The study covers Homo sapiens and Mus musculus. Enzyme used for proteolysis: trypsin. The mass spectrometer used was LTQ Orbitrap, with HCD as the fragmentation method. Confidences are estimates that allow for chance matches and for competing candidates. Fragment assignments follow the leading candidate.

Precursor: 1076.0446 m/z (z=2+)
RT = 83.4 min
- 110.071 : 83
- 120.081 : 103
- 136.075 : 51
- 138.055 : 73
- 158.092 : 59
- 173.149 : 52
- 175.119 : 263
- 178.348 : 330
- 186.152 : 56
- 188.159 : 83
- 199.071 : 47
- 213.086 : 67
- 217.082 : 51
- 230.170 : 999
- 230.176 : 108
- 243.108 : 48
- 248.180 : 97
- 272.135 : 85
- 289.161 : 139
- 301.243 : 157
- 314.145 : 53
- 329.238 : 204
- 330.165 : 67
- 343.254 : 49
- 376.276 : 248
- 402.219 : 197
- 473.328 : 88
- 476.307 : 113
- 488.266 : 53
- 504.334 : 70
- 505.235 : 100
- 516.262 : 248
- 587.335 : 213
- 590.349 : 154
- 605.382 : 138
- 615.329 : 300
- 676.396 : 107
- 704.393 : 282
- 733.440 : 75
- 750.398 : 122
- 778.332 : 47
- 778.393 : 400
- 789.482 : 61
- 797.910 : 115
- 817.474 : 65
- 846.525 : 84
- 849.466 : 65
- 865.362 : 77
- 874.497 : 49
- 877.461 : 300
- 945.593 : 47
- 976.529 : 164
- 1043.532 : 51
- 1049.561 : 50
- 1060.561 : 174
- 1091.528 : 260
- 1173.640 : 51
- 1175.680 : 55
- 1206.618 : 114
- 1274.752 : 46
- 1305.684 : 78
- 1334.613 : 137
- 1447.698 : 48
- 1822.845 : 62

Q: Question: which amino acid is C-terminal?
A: R, that is, arginine.

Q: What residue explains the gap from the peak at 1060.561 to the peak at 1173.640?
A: Spacing 113.079 -> leucine or isoleucine (L/I), residue mass 113.084.

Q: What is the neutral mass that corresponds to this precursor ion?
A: Neutral mass = 2 × (m/z − 1.00728) = 2150.075 Da.

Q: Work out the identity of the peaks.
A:
175.12 → y1 +R
289.16 → y2 +N
505.24 → y4 +SE
778.33 → y7 +GSE
865.36 → y8 +S
1091.53 → y10 +LL
1334.61 → y13 +GAD
1447.70 → y14 +I
1822.85 → y17 +FNN
329.24 → b1 +(tmt)-V
476.31 → b2 +F
590.35 → b3 +N
704.39 → b4 +N
817.47 → b5 +I
874.50 → b6 +G
1060.56 → b8 +AD
1173.64 → b9 +L
158.09 → y1-NH3
272.14 → y2-NH3
1043.53 → b8-NH3
301.24 → a1
676.40 → a4
789.48 → a5
120.08 → immonium F
230.17 → whole tag

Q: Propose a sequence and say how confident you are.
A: (tmt)-VFNNIGADLLSGSESENR
Confidence: 99%

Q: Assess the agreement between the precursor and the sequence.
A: Theoretical m/z = 1076.0476, thus error = -2.8 ppm.

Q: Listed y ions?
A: y1, y2, y4, y7, y8, y10, y13, y14 and y17.